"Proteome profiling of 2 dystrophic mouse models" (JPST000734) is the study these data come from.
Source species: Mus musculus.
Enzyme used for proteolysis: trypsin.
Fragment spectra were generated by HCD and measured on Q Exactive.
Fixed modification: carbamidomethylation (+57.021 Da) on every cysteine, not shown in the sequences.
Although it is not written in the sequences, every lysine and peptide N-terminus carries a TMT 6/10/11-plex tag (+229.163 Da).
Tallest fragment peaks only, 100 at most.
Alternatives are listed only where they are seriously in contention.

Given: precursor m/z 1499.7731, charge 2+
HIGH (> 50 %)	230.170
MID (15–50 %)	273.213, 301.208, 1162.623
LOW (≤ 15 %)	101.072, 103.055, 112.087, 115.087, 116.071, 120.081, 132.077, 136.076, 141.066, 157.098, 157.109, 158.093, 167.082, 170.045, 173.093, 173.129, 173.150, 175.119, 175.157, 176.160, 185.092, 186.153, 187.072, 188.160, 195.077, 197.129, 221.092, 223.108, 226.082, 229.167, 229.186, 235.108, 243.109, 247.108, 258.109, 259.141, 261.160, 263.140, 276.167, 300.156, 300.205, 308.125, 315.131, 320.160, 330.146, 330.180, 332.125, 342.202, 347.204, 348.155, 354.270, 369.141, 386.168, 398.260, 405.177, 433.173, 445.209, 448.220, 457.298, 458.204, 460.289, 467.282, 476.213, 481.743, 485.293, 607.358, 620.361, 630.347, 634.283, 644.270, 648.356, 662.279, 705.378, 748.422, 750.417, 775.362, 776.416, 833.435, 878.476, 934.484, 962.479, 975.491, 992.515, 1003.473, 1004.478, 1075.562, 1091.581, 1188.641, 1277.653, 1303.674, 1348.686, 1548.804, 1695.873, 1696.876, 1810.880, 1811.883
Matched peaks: y1+ +R = 175.119 | y2+ +T = 276.167 | y3+ +A = 347.204 | y4+ +L = 460.289 | y5+ +F = 607.358 | y6+ +E[Methyl] = 750.417 | y7+ +Q = 878.476 | y8+ +N = 992.515 | y9+ +V = 1091.581 | y10+ +A = 1162.623 | y11+ +D = 1277.653 | y12+ +A = 1348.686 | y14+ +SL = 1548.804 | y15+ +F = 1695.873 | b1+ +A = 301.208 | b2+ +P = 398.260 | b3+ +S = 485.293 | b4+ +Y = 648.356 | b5+ +G = 705.378 | b6+ +A = 776.416 | b7+ +G = 833.435 | b8+ +E = 962.479 | b9+ +L = 1075.562 | b10+ +L = 1188.641 | b11+ +D = 1303.674 | y1-H2O+ = 157.109 | y1-NH3+ = 158.093 | y2-NH3+ = 259.141 | y3-NH3+ = 330.180 | y8-NH3+ = 975.491 | b3-H2O+ = 467.282 | b4-H2O+ = 630.347 | a1+ = 273.213 | a3+ = 457.298 | a4+ = 620.361 | a6+ = 748.422 | a8+ = 934.484 | int(PS-CO) = 157.098 | int(PS-H2O) = 167.082 | int(AT) = 173.093 | int(PS) = 185.092 | int(GE) = 187.072 | int(YG) = 221.092 | int(FS) = 235.108 | int(NQ) = 243.109 | int(AGE) = 258.109 | int(FL) = 261.160 | int(GEL) = 300.156 | int(SYG) = 308.125 | int(GAGE) = 315.131 | int(PSY-H2O) = 330.146 | int(LLD) = 342.202 | int(PSY) = 348.155 | int(NQE[Methyl]) = 386.168 | int(PSYG) = 405.177 | int(PSYGA) = 476.213 | imm Q = 101.072 | imm R-NH3 = 112.087 | imm F = 120.081 | imm Y = 136.076 | whole tag = 230.170 | y15+ 13C = 1696.876
Proposed sequence: APSYGAGELLDFSLADAVNQE[Methyl]FLATR
Reliability: 0.90
Runners-up: -
Mods: methylation on E21
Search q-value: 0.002
From protein: Desmin (Des, P31001)